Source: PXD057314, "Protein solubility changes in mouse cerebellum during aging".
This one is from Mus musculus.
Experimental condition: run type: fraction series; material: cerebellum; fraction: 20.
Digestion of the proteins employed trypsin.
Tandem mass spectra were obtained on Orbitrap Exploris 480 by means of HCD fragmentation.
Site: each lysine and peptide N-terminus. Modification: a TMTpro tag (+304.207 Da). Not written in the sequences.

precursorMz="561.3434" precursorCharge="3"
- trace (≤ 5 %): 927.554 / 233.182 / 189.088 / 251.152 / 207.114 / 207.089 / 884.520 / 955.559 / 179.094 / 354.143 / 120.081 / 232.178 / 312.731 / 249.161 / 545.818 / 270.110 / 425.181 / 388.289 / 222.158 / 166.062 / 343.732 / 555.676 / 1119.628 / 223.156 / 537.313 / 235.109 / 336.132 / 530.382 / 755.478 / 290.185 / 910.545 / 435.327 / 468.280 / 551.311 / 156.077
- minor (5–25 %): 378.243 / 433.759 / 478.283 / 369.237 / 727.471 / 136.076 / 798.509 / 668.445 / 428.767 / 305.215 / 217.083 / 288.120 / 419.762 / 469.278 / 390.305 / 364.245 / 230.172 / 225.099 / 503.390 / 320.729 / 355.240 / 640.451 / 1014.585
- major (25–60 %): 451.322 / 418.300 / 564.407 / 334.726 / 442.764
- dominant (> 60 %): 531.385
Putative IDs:
* LLHSEAYLK: very high
Elemental formula: C66[13C]14H130N14[15N]4O20
Theoretical neutral mass: 1681.0060 Da
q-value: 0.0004
Observed mass: 1681.008 Da
Explained peaks: 136.076 [Imm-Y], 189.088 [SE-CO internal], 207.089 [HS-H2O internal], 207.114 [AY-CO internal], 217.083 [SE internal], 223.156 [LH-CO internal], 225.099 [HS internal], 235.109 [AY internal], 251.152 [LH internal], 270.110 [SEA-H2O internal], 288.120 [SEA internal], 305.215 [intact tag], 334.726 [b3^2+], 336.132 [HSE-H2O internal], 354.143 [HSE internal], 369.237 [b4-H2O^2+], 378.243 [b4^2+], 390.305 [a1], 418.300 [b1], 425.181 [HSEA internal], 433.759 [b5-H2O^2+], 442.764 [b5^2+], 451.322 [y1], 469.278 [b6-H2O^2+], 478.283 [b6^2+], 503.390 [a2], 531.385 [b2], 555.676 [precursor-NH3^3+], 564.407 [y2], 640.451 [a3], 668.445 [b3], 727.471 [y3], 755.478 [b4], 798.509 [y4], 884.520 [b5], 927.554 [y5], 955.559 [b6], 1014.585 [y6]